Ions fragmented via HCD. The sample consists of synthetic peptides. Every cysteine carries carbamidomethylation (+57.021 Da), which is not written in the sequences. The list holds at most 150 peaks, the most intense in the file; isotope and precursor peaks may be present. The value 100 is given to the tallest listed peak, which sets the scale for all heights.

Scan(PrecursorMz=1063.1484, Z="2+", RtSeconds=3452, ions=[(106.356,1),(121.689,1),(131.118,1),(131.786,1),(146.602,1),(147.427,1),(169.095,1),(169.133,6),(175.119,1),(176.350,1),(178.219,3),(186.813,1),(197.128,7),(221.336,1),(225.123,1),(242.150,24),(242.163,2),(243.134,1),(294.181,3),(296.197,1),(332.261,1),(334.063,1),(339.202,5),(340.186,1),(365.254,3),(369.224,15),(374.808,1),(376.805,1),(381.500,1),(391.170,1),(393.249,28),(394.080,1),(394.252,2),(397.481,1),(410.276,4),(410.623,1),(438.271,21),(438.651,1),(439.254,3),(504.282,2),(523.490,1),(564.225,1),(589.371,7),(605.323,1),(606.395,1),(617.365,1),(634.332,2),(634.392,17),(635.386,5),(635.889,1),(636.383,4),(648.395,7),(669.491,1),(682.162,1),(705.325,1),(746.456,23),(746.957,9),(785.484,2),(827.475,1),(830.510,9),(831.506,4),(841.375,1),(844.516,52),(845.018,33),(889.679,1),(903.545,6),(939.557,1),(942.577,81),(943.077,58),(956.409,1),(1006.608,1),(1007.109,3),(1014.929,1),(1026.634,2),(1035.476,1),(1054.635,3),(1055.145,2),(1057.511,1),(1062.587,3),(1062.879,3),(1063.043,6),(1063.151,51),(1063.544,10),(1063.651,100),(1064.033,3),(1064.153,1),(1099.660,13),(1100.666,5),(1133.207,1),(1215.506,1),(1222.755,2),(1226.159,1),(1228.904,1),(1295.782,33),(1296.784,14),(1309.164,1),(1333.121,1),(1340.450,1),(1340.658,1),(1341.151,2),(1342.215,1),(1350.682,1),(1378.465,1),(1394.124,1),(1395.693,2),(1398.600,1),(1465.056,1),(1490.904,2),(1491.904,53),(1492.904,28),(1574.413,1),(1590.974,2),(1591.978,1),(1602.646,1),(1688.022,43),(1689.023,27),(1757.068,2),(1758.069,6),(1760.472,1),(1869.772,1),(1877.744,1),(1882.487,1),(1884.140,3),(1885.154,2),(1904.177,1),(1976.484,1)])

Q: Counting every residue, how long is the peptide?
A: 21 residues.

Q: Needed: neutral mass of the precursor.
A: A neutral mass of 2124.282 Da follows from (m/z − 1.00728) × 2.

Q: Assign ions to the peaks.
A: 169.095 -> internal AP, 169.133 -> internal PV-CO, 175.119 -> y1, 197.128 -> internal PV, 225.123 -> b2-NH3, 242.150 -> b2, 294.181 -> internal PVP, 296.197 -> internal VPV, 339.202 -> b3, 369.224 -> y3, 393.249 -> internal PVPV, 394.252 -> internal PVPV+i, 410.276 -> a4, 438.271 -> b4, 589.371 -> internal PVPVPV, 606.395 -> a6, 617.365 -> b6-NH3, 634.392 -> b6, 648.395 -> y13^2, 746.456 -> y15^2, 746.957 -> y15^2+i, 830.510 -> b8, 844.516 -> y17^2, 845.018 -> y17^2+i, 903.545 -> y9, 942.577 -> y19^2, 943.077 -> y19^2+i, 1006.608 -> y20^2, 1026.634 -> b10, 1054.635 -> precursor-NH3^2, 1055.145 -> precursor-NH3^2+i, 1063.151 -> precursor^2, 1063.651 -> precursor^2+i, 1064.153 -> precursor^2+2i, 1099.660 -> y11, 1100.666 -> y11+i, 1222.755 -> b12, 1295.782 -> y13, 1296.784 -> y13+i, 1491.904 -> y15, 1492.904 -> y15+i, 1590.974 -> y16, 1591.978 -> y16+i, 1688.022 -> y17, 1689.023 -> y17+i, 1757.068 -> b18, 1884.140 -> y19, 1885.154 -> y19+i

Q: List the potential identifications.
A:
* LQPVPVPVPVPVPVAPAVPPR, secure, 99%

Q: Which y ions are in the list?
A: y1, y3, y9, y11, y13, y15, y16, y17, y19 and y20.